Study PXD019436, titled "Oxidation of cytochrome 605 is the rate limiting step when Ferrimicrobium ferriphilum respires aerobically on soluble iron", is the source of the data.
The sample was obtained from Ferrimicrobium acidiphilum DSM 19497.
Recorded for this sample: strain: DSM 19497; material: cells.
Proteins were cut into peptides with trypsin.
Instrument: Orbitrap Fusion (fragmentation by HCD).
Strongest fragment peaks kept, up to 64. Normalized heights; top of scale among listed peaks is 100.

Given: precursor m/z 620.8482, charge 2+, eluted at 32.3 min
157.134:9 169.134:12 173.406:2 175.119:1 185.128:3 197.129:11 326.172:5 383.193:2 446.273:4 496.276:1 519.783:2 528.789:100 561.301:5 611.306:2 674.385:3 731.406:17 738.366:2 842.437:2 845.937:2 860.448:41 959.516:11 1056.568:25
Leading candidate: AIPVEGLDSALR 99%
Mods: none
Molecular formula: C54H93N15O18
Bonds covered: 8 of 11
Residues whose order the peaks leave open: A1-I2, S9-L11
Labelled peaks: 528.789 y10++; 860.448 y8; 1056.568 y10; 731.406 y7; 169.134 internal PV-CO; 197.129 internal PV; 959.516 y9; 157.134 a2; 326.172 internal PVE; 561.301 y5; 446.273 y4; 185.128 b2; 674.385 y6; 842.437 y8-H2O; 611.306 internal PVEGLD; 519.783 y10-H2O++; 383.193 internal PVEG; 496.276 internal PVEGL; 175.119 y1